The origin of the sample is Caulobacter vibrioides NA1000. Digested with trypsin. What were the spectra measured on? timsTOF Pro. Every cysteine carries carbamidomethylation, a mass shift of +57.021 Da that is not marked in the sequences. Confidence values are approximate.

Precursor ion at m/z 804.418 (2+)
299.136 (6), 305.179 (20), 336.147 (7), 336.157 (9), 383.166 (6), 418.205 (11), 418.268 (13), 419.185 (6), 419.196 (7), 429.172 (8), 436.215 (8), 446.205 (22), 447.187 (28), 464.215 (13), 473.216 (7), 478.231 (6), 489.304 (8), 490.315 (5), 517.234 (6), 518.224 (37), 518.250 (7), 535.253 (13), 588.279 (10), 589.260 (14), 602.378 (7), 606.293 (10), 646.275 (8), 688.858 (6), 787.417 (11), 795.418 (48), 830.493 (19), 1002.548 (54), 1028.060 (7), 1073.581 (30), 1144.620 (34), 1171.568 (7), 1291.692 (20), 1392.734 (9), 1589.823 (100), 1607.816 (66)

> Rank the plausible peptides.
QSTFAAGDDILALSAK
Assignment confidence: near certain, 99%

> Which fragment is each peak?
299.14 = b3-H2O, 305.18 = y3, 336.16 = internal-STF, 418.27 = y4, 446.21 = b4-H2O, 447.19 = b4-NH3, 464.22 = b4, 489.30 = y5, 517.23 = b5-H2O, 518.22 = b5-NH3, 535.25 = b5, 588.28 = b6-H2O, 589.26 = b6-NH3, 602.38 = y6, 606.29 = b6, 646.28 = b7-NH3, 795.42 = precursor-H2O^2, 830.49 = y8, 1002.55 = y10, 1073.58 = y11, 1144.62 = y12, 1291.69 = y13, 1392.73 = y14

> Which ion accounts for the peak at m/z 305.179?
m/z 305.179 is assigned as y3, that is, the last 3 residues (SAK), charge 1+.